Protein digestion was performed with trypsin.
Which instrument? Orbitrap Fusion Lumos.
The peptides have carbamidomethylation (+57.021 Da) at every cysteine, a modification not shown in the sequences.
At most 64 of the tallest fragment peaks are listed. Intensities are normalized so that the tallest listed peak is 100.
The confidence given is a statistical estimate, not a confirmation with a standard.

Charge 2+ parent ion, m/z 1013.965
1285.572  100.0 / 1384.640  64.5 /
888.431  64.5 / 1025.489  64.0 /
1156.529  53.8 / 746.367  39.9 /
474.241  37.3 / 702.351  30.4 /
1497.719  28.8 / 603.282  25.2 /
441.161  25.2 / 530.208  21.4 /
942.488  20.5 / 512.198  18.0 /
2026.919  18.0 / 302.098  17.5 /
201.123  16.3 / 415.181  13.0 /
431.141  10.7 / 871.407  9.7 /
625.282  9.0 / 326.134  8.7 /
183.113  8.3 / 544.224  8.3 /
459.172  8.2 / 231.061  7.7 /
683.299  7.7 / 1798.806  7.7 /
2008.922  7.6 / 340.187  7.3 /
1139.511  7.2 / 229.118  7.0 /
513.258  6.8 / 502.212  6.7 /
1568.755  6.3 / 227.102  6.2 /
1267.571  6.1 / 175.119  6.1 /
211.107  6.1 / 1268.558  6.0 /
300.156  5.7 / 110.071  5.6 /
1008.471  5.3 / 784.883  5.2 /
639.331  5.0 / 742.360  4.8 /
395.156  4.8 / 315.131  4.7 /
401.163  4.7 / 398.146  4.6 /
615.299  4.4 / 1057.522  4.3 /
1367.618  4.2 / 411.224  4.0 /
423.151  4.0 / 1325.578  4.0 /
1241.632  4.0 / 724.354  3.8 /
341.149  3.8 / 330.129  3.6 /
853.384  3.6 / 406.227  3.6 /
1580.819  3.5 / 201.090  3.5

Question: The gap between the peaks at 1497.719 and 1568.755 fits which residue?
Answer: A difference of 71.036 is observed; it matches alanine (A), residue mass 71.037.

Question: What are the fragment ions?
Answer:
175.12 → y1 +R
474.24 → y4 +GQN
603.28 → y5 +E
702.35 → y6 +V
888.43 → y7 +W
1025.49 → y8 +H
1156.53 → y9 +M
1285.57 → y10 +E
1384.64 → y11 +V
1497.72 → y12 +L
1568.76 → y13 +A
784.88 → y13²⁺
1798.81 → y15 +DD
229.12 → b2 +EV
459.17 → b4 +DD
530.21 → b5 +A
742.36 → b7 +LV
871.41 → b8 +E
1139.51 → b10 +MH
1325.58 → b11 +W
1008.47 → y8-NH3
1267.57 → y10-H2O
1367.62 → y11-NH3
211.11 → b2-H2O
326.13 → b3-H2O
441.16 → b4-H2O
512.20 → b5-H2O
625.28 → b6-H2O
724.35 → b7-H2O
853.38 → b8-H2O
201.12 → a2
502.21 → a5
2026.92 → parent
231.06 → internal DD
300.16 → internal DAL
302.10 → internal DDA
315.13 → internal EGQ
330.13 → internal VDD
398.15 → internal EMH
401.16 → internal VDDA
415.18 → internal DDAL
110.07 → imm. H

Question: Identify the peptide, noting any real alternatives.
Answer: EVDDALVEMHWVEGQNR
Probability correct: 0.99

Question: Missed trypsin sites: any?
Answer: Zero.